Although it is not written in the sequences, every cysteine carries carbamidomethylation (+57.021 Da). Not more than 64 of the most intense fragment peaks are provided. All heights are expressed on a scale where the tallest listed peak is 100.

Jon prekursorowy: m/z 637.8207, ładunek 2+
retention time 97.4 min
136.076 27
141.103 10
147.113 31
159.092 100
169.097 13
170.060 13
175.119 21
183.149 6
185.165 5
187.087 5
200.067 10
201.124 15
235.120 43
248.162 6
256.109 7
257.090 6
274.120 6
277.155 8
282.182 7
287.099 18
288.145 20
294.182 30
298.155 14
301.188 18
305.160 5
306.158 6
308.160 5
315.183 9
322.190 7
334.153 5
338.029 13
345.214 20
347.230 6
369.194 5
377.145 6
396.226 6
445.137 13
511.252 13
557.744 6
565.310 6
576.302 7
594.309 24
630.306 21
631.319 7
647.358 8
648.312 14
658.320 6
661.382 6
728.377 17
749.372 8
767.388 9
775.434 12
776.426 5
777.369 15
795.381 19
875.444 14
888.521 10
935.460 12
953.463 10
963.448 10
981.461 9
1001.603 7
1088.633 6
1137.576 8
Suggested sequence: HPALNDFWKF (secure)
PTMs: none | Molecular formula: C63H83N15O14 | Calculated monoisotopic mass: 1273.6244 Da | Error: +1.9 ppm | From protein: Egg-specific protein (693022, Q17219) | Location: 287-296 | Species: Bombyx mori | Cleavage: one end was not made by the enzyme
Explained peaks:
159.09,immonium W
235.12,b2
294.18,y2
630.31,b6-H2O
288.15,b3-H2O
795.38,b7
777.37,b7-H2O
648.31,b6
511.25,internal PALND
953.46,a8
963.45,b8-H2O
767.39,a7
981.46,b8
277.16,y2-NH3
1137.58,y9
282.18,internal PAL
306.16,b3
658.32,internal PALNDF
396.23,internal PALN
377.15,internal NDF

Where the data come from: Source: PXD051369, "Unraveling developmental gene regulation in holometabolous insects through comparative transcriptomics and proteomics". The sample derives from Bombyx mori. Sample conditions: material: whole animal; time: egg, freshly laid (white); stage: egg. Protein digestion was performed with trypsin. How were the spectra acquired? On Orbitrap Exploris 480, using HCD.